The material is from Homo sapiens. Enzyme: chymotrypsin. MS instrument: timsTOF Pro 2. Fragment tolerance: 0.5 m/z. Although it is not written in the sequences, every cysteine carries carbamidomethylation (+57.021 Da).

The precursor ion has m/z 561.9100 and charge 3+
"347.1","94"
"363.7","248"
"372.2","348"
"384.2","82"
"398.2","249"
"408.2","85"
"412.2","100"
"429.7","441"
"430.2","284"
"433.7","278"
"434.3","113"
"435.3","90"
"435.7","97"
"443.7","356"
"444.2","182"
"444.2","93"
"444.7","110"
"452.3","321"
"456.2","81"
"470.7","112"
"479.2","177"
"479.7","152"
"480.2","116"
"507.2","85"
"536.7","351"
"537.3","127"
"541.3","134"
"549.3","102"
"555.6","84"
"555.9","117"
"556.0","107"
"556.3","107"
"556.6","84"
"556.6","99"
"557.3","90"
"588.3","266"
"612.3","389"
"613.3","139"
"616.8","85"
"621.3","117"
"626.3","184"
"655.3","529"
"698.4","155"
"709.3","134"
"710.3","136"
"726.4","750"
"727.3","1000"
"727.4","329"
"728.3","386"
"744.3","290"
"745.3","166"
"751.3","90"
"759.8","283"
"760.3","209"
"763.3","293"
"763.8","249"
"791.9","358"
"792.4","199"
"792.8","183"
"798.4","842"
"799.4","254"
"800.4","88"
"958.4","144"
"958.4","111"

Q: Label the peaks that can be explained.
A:
b7++	363.7
y4-H2O	434.3
b8++	443.7
b4	444.2
y4	452.3
b9++	479.2
b10++	536.7
b5	541.3
y5	612.3
y5 M+1	613.3
b11++	616.8
b6	655.3
y6-NH3	710.3
b7	726.4
y6	727.3
b14++	759.8
y13++	763.3
y14++	791.9
y7	798.4
y7 M+1	799.4
y8	958.4

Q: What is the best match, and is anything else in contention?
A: TGERPNACADCGKTF
Probability correct: 0.99
Runners-up: none in contention

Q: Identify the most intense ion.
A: The annotation at m/z 727.3 is y6, which stands for the last 6 residues (DCGKTF), charge 1+.

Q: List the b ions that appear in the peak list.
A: b4, b5, b6, b7, b8, b9, b10, b11 and b14.

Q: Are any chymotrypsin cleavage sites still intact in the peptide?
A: Zero missed sites.

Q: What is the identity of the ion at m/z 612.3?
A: Identity of m/z 612.3: y5 - the last 5 residues (CGKTF), charge 1+.